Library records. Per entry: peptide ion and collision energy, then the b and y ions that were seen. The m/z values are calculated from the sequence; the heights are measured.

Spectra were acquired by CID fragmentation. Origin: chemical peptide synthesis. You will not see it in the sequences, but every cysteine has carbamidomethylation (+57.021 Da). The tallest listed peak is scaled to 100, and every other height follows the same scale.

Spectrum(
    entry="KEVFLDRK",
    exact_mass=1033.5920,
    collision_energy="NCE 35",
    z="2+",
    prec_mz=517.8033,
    m_z=np.array([258.145, 303.214, 339.700, 357.213, 389.235, 418.241, 444.751, 453.756, 504.282, 531.325, 617.366, 678.393, 732.393, 777.462, 888.494, 906.504]),
    relInt=np.array([6, 41, 7, 12, 4, 10, 18, 100, 5, 13, 3, 32, 34, 47, 10, 55]),
    ann=["b2", "y2", "y5++", "b3", "y6++", "y3", "b7++", "y7++", "b4", "y4", "b5", "y5", "b6", "y6", "b7", "y7"]
)

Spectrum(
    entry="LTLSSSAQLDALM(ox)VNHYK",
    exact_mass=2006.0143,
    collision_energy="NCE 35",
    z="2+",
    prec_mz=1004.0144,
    m_z=np.array([310.176, 415.255, 447.235, 502.287, 553.769, 561.278, 589.319, 660.346, 709.858, 753.375, 788.415, 796.891, 807.382, 840.406, 849.430, 896.949, 901.499, 920.466, 930.962, 947.472, 991.503, 1016.526, 1087.563, 1106.530, 1200.647, 1219.614, 1347.682, 1418.710, 1505.742, 1560.794, 1592.774, 1679.806, 1697.853]),
    relInt=np.array([14, 5, 14, 10, 5, 48, 5, 43, 10, 14, 19, 29, 48, 48, 5, 29, 19, 33, 14, 24, 62, 19, 14, 100, 14, 67, 57, 24, 24, 5, 19, 5, 14]),
    ann=["y2", "b4", "y3", "b5", "y9++", "y4", "b6", "y5", "y12++", "y13++", "b8", "y14++", "y6", "y15++", "b16++", "y16++", "b9", "y7", "b17++", "y17++", "y8", "b10", "b11", "y9", "b12", "y10", "b13", "y12", "y13", "b15", "y14", "y15", "b16"]
)

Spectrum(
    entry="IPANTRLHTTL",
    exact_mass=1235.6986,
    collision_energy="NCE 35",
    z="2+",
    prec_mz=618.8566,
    m_z=np.array([211.144, 233.150, 282.181, 334.197, 396.224, 452.262, 471.256, 478.270, 497.272, 502.785, 513.788, 553.309, 562.315, 584.340, 653.373, 740.441, 766.457, 841.489, 903.516, 955.532, 1004.564, 1026.569, 1123.622]),
    relInt=np.array([2, 1, 1, 2, 5, 8, 6, 5, 8, 13, 6, 55, 100, 2, 6, 3, 7, 4, 12, 5, 1, 10, 3]),
    ann=["b2", "y2", "b3", "y3", "b4", "b8++", "y4", "y8++", "b5", "b9++", "y9++", "b10++", "y10++", "y5", "b6", "y6", "b7", "y7", "b8", "y8", "b9", "y9", "y10"]
)

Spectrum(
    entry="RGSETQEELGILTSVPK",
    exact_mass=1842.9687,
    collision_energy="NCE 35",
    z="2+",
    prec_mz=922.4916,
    m_z=np.array([343.234, 430.204, 515.744, 531.314, 544.254, 593.340, 600.796, 644.398, 657.369, 659.311, 707.893, 751.378, 757.482, 788.353, 800.912, 814.503, 815.930, 849.439, 917.396, 927.587, 1030.480, 1056.630, 1087.501, 1185.672, 1200.585, 1313.731, 1414.779, 1501.749, 1600.818]),
    relInt=np.array([2, 6, 2, 6, 20, 2, 28, 7, 14, 5, 11, 1, 3, 11, 1, 4, 3, 2, 1, 2, 17, 3, 41, 2, 41, 15, 10, 7, 100]),
    ann=["y3", "b4", "b9++", "y5", "b10++", "y11++", "b11++", "y6", "y12++", "b6", "y13++", "b14++", "y7", "b7", "b15++", "y8", "y15++", "b16++", "b8", "y9", "b9", "y10", "b10", "y11", "b11", "y12", "y13", "b14", "b15"]
)

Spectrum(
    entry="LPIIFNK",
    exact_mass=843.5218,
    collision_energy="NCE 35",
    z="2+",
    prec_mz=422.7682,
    m_z=np.array([211.144, 317.700, 324.228, 366.226, 408.224, 437.312, 521.308, 634.392, 731.445]),
    relInt=np.array([9, 5, 6, 100, 9, 3, 15, 31, 17]),
    ann=["b2", "y5++", "b3", "y6++", "y3", "b4", "y4", "y5", "y6"]
)

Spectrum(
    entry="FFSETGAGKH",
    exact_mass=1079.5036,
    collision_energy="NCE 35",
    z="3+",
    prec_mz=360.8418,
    m_z=np.array([156.077, 235.130, 285.653, 295.144, 341.193, 393.691, 412.230, 467.225, 469.252, 570.299]),
    relInt=np.array([3, 2, 7, 11, 2, 100, 1, 34, 3, 3]),
    ann=["y1", "y5++", "y6++", "b2", "y3", "y8++", "y4", "y9++", "y5", "y6"]
)